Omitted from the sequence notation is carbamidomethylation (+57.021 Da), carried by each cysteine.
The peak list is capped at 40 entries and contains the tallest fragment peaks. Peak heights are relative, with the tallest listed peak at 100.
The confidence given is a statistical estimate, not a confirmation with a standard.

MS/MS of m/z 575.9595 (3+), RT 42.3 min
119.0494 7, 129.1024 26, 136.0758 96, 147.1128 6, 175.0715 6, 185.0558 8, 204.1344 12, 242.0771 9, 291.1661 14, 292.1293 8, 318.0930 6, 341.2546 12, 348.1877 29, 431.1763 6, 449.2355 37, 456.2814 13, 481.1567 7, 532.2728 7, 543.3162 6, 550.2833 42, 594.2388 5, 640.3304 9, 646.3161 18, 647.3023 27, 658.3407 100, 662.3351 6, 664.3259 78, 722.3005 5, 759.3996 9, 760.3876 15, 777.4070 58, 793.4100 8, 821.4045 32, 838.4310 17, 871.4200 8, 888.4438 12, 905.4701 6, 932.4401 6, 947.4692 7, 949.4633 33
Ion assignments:
mz,ion
129.1024,y1-H2O
136.0758,immonium Y
147.1128,y1
204.1344,y2
291.1661,y3
292.1293,internal YQ
318.0930,internal DSD
341.2546,b3
348.1877,y4
431.1763,internal IDSD
449.2355,y5
456.2814,b4
481.1567,internal DSDY
532.2728,y6-H2O
543.3162,b5
550.2833,y6
640.3304,b6-H2O
646.3161,y7-H2O
647.3023,y7-NH3
658.3407,b6
664.3259,y7
759.3996,y8-H2O
760.3876,y8-NH3
777.4070,y8
793.4100,a7
821.4045,b7
888.4438,y9-NH3
905.4701,y9
932.4401,b8-NH3
949.4633,b8
Candidate sequences:
* KVIDSDYQLNTTGSGK [0.99]
Elemental formula: C73H120N20O28
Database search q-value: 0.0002

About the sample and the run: The sample was taken from Segatella baroniae B14. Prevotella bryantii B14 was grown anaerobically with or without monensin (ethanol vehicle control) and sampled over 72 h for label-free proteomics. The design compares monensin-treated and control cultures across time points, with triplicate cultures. Recorded for this sample: strain: B14; material: cells; medium: M2-B. Enzyme: trypsin. The instrument in this experiment was Q Exactive HF; ions were fragmented by HCD.